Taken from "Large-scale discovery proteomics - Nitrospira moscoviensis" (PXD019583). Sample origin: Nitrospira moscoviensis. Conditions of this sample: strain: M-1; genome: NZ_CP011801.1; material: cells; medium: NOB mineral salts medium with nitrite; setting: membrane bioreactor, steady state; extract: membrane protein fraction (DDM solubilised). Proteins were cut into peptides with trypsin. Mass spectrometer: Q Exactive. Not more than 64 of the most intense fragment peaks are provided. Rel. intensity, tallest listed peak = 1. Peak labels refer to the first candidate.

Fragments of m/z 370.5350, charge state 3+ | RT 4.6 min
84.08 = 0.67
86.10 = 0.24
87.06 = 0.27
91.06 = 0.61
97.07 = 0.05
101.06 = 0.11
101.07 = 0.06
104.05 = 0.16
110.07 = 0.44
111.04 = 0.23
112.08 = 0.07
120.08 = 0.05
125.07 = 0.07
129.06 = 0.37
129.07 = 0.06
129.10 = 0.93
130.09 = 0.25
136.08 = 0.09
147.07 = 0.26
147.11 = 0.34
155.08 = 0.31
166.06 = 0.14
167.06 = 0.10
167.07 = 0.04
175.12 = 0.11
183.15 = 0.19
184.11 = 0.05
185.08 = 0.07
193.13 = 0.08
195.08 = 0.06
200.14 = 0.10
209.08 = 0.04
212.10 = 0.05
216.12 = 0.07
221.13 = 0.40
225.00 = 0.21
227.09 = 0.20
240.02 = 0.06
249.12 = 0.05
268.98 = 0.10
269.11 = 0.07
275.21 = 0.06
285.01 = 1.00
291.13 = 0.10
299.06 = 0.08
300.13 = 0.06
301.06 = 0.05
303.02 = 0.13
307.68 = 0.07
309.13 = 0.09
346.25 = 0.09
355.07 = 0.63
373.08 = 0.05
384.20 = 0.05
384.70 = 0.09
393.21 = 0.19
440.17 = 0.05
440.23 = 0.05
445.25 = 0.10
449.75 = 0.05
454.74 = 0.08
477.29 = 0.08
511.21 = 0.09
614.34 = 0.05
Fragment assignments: imm(K-17) at 84.08, imm(L/I) at 86.10, a1 at 87.06, imm(M) at 104.05, imm(H) at 110.07, y1-18 at 129.10, y1-17 at 130.09, y1 at 147.11, a2 at 184.11, b2-17 at 195.08, b2 at 212.10, y2 at 275.21, y5^2+ at 307.68, GNH internal at 309.13, y3 at 346.25, y7-17^2+ at 384.70, y7^2+ at 393.21, GNHM internal at 440.17, y8^2+ at 449.75, y4 at 477.29, y5 at 614.34
Proposed peptide: NPLGNHMAKK
ID confidence: confident, 99%
PTMs: none | Chemical formula: C47H80N16O13S | Theoretical neutral mass: 1108.5811 Da | Error: +1.8 ppm | Intensity explained: 39% | Bond coverage: 7 of 9 | Species: Nitrospira moscoviensis | Observed mass: 1108.583 Da | Order not shown by the fragments: N1-P2, G4-N5